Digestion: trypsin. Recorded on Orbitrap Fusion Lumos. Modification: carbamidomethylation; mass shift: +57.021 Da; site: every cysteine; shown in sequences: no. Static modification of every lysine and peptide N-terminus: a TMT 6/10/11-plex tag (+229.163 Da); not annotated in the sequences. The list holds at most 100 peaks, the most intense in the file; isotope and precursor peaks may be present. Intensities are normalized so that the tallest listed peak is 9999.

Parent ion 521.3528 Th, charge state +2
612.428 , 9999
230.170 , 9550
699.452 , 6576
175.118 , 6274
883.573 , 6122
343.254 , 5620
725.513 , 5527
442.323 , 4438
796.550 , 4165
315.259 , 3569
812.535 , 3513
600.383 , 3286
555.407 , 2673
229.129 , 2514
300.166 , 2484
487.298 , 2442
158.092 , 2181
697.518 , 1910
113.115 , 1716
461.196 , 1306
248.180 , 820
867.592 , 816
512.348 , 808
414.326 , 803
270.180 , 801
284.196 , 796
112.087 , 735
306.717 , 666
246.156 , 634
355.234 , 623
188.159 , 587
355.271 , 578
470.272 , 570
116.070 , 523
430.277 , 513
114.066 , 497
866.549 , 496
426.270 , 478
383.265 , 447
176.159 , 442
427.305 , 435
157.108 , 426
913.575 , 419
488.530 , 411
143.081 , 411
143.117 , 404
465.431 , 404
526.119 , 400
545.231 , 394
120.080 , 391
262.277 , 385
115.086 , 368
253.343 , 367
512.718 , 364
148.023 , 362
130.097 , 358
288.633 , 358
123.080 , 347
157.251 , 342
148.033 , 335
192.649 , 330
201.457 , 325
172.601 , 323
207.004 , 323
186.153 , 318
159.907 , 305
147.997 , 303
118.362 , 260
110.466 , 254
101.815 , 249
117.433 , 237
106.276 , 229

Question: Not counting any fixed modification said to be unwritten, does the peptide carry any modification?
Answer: No modification to report.

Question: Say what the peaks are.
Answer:
112.09	immonium R-NH3
115.09	internal AA-CO
143.08	internal AA
157.11	y1-H2O+
158.09	y1-NH3+
175.12	y1+
229.13	y2-NH3+
230.17	intact tag
246.16	y2+
270.18	internal VIG
284.20	internal IGI
300.17	y3-NH3+
315.26	a1+
343.25	b1+
355.23	internal IGIA
383.27	internal VIGI
414.33	a2+
430.28	y4+
442.32	b2+
470.27	y5-NH3+
487.30	y5+
512.35	precursor-H2O++
555.41	b3+
600.38	y6+
612.43	b4+
697.52	a5+
699.45	y7+
725.51	b5+
796.55	b6+
867.59	b7+

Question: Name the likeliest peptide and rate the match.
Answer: LVIGIAAR
Match confidence: almost certain, 99%

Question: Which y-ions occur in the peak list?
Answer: y1, y2, y4, y5, y6 and y7.

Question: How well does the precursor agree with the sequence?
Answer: Theoretical m/z = 521.3527, thus error = +0.1 ppm.

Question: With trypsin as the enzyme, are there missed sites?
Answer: No missed sites.